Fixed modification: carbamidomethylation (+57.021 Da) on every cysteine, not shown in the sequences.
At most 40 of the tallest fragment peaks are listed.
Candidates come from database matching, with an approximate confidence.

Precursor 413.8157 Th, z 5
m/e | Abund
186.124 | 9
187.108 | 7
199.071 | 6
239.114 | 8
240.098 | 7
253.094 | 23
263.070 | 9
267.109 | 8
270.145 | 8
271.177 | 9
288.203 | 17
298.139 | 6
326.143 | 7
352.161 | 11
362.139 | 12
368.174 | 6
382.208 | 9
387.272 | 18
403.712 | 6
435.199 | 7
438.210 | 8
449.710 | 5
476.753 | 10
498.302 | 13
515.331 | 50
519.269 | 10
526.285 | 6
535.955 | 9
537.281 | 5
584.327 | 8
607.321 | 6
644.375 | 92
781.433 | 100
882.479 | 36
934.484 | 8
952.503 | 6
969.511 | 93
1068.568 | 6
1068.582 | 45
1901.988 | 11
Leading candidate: VM(ox)DVHDGKVVSTHEQVLR [high]
Precursor error: -0.1 ppm
Bonds covered: 10 of 17
From protein: Keratin, type I cytoskeletal 14 (KRT14, P02533)
Location: 452-469
Organism: Homo sapiens
Precursor neutral mass: 2064.042 Da
Order taken from the database: V1-D3, V4-K8, L17-R18
Peaks accounted for:
- y2, 288.203
- y3, 387.272
- y4, 515.331
- y5, 644.375
- y6, 781.433
- y7, 882.479
- y8, 969.511
- y9, 1068.582
- y10^2, 584.327
- b3, 362.139
- b8^2, 449.710
- y2-17, 271.177
- y4-17, 498.302
- y9-17^2, 526.285
- y17-64, 1901.988
- b3-64, 298.139
- internal-GK, 186.124
- internal-VS, 187.108
- internal-TH, 239.114
- internal-HD, 253.094
- internal-M(ox)D, 263.070
- internal-HE, 267.109
- internal-DVH, 352.161
- internal-HDGK, 438.210

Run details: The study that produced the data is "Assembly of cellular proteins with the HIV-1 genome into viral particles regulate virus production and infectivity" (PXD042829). The sample material stems from Homo sapiens. The sample: strain: Jurkat Flp-In T-REx; material: GFP-trap immunoprecipitate from cell lysate. Digested with trypsin. Source instrument: Q Exactive. The software merged each recognised isotope cluster into one peak at charge 1.